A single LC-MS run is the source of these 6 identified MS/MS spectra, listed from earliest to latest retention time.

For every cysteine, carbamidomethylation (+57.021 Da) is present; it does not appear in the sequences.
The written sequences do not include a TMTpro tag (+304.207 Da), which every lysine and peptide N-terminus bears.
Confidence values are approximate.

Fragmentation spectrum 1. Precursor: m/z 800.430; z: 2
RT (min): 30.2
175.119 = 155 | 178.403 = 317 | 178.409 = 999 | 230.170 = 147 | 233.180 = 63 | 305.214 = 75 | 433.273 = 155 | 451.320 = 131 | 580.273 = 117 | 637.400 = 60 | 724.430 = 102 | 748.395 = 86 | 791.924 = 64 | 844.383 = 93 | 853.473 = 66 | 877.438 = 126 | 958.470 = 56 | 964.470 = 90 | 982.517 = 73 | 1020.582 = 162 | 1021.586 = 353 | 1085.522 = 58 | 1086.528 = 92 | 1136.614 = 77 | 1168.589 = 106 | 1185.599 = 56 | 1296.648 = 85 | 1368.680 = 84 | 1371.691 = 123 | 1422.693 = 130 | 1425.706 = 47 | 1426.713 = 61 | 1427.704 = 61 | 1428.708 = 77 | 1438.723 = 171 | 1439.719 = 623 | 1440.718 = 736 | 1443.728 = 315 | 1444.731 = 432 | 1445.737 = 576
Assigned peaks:
175.119,y1
1020.582,y8
580.273,b2
844.383,b4
1085.522,b6
305.214,intact tag
Likeliest peptide: CDYTIQVQLR [90%]
Molecular formula: C63[13C]7H115N17[15N]2O21S; Explained intensity: 9%; Source protein: E3 SUMO-protein ligase PIAS3 (PIAS3, Q9Y6X2); Taxon: Homo sapiens

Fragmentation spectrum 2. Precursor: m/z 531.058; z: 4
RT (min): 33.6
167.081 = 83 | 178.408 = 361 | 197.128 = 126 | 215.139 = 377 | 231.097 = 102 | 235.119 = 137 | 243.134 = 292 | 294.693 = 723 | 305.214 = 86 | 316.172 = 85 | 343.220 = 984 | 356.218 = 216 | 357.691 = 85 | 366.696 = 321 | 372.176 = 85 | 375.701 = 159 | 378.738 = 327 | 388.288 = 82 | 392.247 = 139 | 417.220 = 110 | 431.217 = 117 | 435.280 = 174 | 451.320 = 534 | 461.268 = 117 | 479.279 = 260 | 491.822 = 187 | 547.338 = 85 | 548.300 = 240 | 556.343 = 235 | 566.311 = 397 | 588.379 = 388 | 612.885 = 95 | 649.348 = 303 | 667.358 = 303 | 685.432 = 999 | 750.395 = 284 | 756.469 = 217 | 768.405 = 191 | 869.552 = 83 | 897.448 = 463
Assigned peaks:
451.320,y1
588.379,y2
294.693,y2^2+
685.432,y3
343.220,y3^2+
756.469,y4
378.738,y4^2+
869.552,y5
435.280,y5^2+
491.822,y6^2+
556.343,y7^2+
612.885,y8^2+
392.247,b1
479.279,b2
566.311,b3
667.358,b4
768.405,b5
897.448,b6
547.338,y7-H2O^2+
461.268,b2-H2O
548.300,b3-H2O
649.348,b4-H2O
750.395,b5-H2O
215.139,EI-CO internal
231.097,TE internal
235.119,PH internal
243.134,EI internal
356.218,IEI internal
372.176,EIE internal
305.214,intact tag
Likeliest peptide: SSSTTEIEIIAPHK [99%]
Molecular formula: C81[13C]14H159N19[15N]4O30; Explained intensity: 86%; Source protein: Voltage-gated inwardly rectifying potassium channel KCNH6 (KCNH6, Q9H252); Taxon: Homo sapiens

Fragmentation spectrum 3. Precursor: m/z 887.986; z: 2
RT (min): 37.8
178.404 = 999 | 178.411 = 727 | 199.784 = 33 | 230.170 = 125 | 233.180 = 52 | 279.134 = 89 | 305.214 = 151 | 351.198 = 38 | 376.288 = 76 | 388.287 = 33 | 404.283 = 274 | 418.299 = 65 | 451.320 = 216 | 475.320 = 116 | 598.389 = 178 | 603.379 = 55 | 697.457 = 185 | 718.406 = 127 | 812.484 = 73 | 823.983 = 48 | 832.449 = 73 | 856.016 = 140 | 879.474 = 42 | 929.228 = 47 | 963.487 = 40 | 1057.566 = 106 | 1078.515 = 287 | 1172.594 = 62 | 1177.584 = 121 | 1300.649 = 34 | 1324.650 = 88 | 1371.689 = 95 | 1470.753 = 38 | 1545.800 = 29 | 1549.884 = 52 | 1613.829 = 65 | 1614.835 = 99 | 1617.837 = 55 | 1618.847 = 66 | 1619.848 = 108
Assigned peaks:
451.320,y1
598.389,y2
697.457,y3
812.484,y4
1057.566,y6
1172.594,y7
1300.649,y8
1371.689,y9
404.283,b1
475.320,b2
603.379,b3
718.406,b4
832.449,b5
963.487,b6
1078.515,b7
1177.584,b8
1324.650,b9
376.288,a1
879.474,precursor-NH3^2+
305.214,intact tag
Likeliest peptide: VAQDNMDVFK [99%]
Molecular formula: C66[13C]14H129N15[15N]4O23S; Explained intensity: 45%; Source protein: Catenin alpha-2 (CTNNA2, P26232); Taxon: Homo sapiens

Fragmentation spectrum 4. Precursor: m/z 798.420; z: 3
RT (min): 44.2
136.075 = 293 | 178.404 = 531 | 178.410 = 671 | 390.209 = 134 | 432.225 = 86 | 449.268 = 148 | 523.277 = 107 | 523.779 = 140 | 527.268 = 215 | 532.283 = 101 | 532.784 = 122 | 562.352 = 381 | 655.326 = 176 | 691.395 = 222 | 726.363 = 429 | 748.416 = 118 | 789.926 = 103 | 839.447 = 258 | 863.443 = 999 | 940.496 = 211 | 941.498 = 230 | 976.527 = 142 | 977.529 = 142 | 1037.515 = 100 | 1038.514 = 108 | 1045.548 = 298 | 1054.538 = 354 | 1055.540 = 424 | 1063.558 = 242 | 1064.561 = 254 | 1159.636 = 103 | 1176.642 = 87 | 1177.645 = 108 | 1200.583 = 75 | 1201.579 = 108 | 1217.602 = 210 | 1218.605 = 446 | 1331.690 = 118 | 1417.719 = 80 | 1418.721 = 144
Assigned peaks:
390.209,y3
527.268,y4
655.326,y5
726.363,y6
839.447,y7
940.496,y8
1054.538,y9
1217.602,y10
1417.719,y12
449.268,b2
562.352,b3
691.395,b4
748.416,b5
863.443,b6
976.527,b7
1063.558,b8
1176.642,b9
1037.515,y9-NH3
1200.583,y10-NH3
1045.548,b8-H2O
136.075,imm(Y)
941.498,y8 M+1
977.529,b7 M+1
1038.514,y9-NH3 M+1
1055.540,y9 M+1
1064.561,b8 M+1
1177.645,b9 M+1
1201.579,y10-NH3 M+1
Likeliest peptide: SGLEGDISLYNTLAQHNTR [99%]
Molecular formula: C96[13C]7H166N28[15N]2O35; Explained intensity: 71%; Source protein: Terminal uridylyltransferase 4 (TUT4, Q5TAX3); Taxon: Homo sapiens

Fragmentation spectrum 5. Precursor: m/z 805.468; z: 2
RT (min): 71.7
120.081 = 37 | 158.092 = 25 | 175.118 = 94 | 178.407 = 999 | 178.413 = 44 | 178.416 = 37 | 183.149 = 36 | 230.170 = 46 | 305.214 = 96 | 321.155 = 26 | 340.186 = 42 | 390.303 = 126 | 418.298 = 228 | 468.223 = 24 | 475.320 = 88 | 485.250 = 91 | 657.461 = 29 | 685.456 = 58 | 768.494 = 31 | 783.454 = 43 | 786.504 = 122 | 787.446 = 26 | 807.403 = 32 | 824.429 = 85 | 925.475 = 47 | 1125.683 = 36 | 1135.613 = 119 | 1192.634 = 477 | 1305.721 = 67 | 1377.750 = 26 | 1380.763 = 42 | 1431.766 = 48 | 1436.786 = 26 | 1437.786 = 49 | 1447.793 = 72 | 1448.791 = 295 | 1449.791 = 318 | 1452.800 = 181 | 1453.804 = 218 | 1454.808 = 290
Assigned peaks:
175.118,y1
485.250,y3
824.429,y6
925.475,y7
1135.613,y9
1192.634,y10
418.298,b1
475.320,b2
685.456,b4
786.504,b5
1125.683,b8
158.092,y1-NH3
321.155,y2-NH3
468.223,y3-NH3
807.403,y6-NH3
768.494,b5-H2O
390.303,a1
657.461,a4
340.186,PLE internal
120.081,imm(F)
305.214,intact tag
Likeliest peptide: IGPITPLEFYR [99%]
Molecular formula: C71[13C]7H121N15[15N]2O19; Explained intensity: 40%; Source protein: Bleomycin hydrolase (BLMH, Q13867); Taxon: Homo sapiens

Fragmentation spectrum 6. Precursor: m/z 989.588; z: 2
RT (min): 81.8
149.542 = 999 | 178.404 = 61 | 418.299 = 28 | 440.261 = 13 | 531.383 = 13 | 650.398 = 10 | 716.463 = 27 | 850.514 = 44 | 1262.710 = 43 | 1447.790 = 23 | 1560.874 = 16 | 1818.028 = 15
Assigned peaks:
440.261,y4
650.398,y6
850.514,y8
1262.710,y12
1447.790,y14
1560.874,y15
418.299,b1
531.383,b2
716.463,b4
Likeliest peptide: LLGQPSLDSLPIPAPR [90%]
Molecular formula: C84[13C]7H153N21[15N]2O25; Explained intensity: 17%; Source protein: Probable ATP-dependent RNA helicase DDX28 (DDX28, Q9NUL7); Taxon: Homo sapiens

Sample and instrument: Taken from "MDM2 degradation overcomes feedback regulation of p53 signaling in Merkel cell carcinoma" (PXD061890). The sample was obtained from Homo sapiens. Cells lysed in 8 M urea/EPPS, reduced (TCEP), alkylated (iodoacetamide), methanol-chloroform precipitated, trypsin digested, TMT labelled and fractionated; analysed on Orbitrap Fusion Lumos. Peptides were produced with trypsin as the protease. For these measurements the instrument was Orbitrap Fusion Lumos and fragmentation was done by HCD.